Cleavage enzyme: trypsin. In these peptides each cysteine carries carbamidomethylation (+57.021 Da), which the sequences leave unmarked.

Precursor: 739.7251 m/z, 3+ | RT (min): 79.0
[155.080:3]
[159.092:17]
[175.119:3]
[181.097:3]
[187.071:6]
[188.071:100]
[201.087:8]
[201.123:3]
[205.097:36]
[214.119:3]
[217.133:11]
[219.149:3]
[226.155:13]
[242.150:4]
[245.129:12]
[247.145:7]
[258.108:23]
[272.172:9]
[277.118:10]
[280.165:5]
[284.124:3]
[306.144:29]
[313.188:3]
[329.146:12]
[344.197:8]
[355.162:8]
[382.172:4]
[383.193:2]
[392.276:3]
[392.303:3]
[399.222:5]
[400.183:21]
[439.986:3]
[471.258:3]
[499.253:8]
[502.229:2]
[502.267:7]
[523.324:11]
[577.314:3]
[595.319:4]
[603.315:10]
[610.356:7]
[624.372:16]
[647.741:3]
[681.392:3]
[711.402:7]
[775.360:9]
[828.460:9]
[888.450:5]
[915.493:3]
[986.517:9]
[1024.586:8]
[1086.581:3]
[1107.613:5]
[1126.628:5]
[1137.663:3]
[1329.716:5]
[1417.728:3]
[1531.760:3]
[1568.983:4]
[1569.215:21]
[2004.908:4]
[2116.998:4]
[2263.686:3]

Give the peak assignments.
y1 = 205.097, y2 = 306.144, b3 = 258.108, b5 = 400.183, immonium W = 159.092, int. PKPTVT = 624.372, b4 = 329.146, int. PKPTV = 523.324, y5 = 603.315, y7 = 828.460, b8 = 775.360, b6 = 499.253, int. PFV = 344.197, int. PFVAS = 502.267, int. PTVT = 399.222, y12 = 1329.716, b9 = 888.450, int. AAV = 242.150, b5-H2O = 382.172, int. SPK = 313.188, y8 = 915.493, a6 = 471.258

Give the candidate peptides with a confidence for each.
AGEAAVFEIPFVASPKPTVTW
Certainty: 98%
Also possible: none found

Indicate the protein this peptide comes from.
Titin (A0A5K4F2F1), residues 846 to 866; number of other genes with the same peptide: 1.